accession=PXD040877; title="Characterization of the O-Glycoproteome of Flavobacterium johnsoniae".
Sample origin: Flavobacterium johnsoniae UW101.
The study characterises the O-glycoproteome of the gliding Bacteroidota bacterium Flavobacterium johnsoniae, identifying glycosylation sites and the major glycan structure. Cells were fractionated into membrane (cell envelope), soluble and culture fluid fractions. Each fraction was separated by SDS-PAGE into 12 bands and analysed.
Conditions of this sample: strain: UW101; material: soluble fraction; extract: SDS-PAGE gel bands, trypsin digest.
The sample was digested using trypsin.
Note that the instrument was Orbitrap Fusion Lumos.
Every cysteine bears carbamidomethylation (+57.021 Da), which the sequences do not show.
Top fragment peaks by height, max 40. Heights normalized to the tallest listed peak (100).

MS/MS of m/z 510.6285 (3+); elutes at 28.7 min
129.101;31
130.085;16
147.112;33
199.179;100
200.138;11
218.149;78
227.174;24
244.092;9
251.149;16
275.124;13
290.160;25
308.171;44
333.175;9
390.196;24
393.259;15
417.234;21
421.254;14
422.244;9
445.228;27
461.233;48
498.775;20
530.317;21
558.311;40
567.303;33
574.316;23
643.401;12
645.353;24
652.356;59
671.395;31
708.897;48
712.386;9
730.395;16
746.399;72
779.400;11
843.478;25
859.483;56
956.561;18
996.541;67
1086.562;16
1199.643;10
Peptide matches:
* ILGLHHITAIAGDAK: 0.99
Modifications: none; Precursor error: -5.8 ppm; Protein's organism: Flavobacterium johnsoniae; Neutral mass: 1528.864 Da
Assignments: {"147.112": "y1", "218.149": "y2", "333.175": "y3", "390.196": "y4", "461.233": "y5", "574.316": "y6", "645.353": "y7", "746.399": "y8", "859.483": "y9", "996.541": "y10", "498.775": "y10^2", "567.303": "y11^2", "652.356": "y13^2", "708.897": "y14^2", "227.174": "b2", "671.395": "b6", "956.561": "b9", "129.101": "y1-18", "130.085": "y1-17", "200.138": "y2-18", "199.179": "a2", "643.401": "a6", "244.092": "internal AGD", "251.149": "internal LH", "275.124": "internal HH", "308.171": "internal GLH", "421.254": "internal LGLH", "445.228": "internal GLHH"}